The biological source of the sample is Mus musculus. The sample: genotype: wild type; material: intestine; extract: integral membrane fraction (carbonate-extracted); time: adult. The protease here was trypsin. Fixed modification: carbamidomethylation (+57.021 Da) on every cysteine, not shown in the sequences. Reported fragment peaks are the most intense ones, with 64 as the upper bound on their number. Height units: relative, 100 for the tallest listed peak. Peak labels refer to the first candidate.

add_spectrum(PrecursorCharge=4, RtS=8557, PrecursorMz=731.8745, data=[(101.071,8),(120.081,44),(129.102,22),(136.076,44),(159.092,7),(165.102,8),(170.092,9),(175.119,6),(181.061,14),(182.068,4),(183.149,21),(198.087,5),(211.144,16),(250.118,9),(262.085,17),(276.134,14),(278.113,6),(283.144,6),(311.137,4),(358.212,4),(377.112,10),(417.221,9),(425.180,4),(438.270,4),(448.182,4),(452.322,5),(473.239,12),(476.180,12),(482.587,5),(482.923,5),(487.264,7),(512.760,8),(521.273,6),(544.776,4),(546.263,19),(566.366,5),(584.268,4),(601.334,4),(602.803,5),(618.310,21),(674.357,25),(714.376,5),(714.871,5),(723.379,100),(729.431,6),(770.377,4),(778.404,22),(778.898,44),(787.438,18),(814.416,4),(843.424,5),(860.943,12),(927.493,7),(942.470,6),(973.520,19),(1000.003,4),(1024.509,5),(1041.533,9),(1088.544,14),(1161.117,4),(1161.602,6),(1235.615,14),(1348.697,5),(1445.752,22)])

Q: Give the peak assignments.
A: y1 +R 175.119 | y3 +QN 417.221 | y4 +E 546.263 | y5 +K 674.357 | y6 +L 787.438 | y7 +W 973.520 | y7^2 487.264 | y8 +D 1088.544 | y8^2 544.776 | y9 +F 1235.615 | y9^2 618.310 | y10 +L 1348.697 | y11 +P 1445.752 | y11^2 723.379 | y11^3 482.587 | y13^2 +FQ 860.943 | y14^2 +Y 942.470 | b2 +NM(+15.99) 262.085 | b3 +D 377.112 | b4 +V 476.180 | b7 +KPL 814.416 | b8 +L 927.493 | b9 +N 1041.533 | b9^2 521.273 | b10^2 +Y 602.803 | y11-H2O^2 714.376 | y11-NH3^2 714.871 | y12-H2O^2 778.404 | y12-NH3^2 778.898 | b2-CH4SO 198.087 | b9-NH3 1024.509 | b9-NH3^2 512.760 | a4 448.182 | int PL-CO 183.149 | int PL 211.144 | int NY-CO 250.118 | int FQ 276.134 | int NY 278.113 | int YF-CO 283.144 | int YF 311.137 | int PLF 358.212 | int NYF 425.180 | int PLLN 438.270 | int KPLL 452.322 | int PLFD 473.239 | int PLLNY 601.334 | immonium Q 101.071 | immonium F 120.081 | immonium Y 136.076 | immonium W 159.092 | y11^3 iso1 482.923

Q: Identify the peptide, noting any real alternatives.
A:
1. NM(+15.99)DVKPLLNYFQPLFDWLKEQNR, confident, 99%

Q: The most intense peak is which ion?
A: What appears at m/z 723.379 is y11^2, namely the last 11 residues (PLFDWLKEQNR), charge 2+.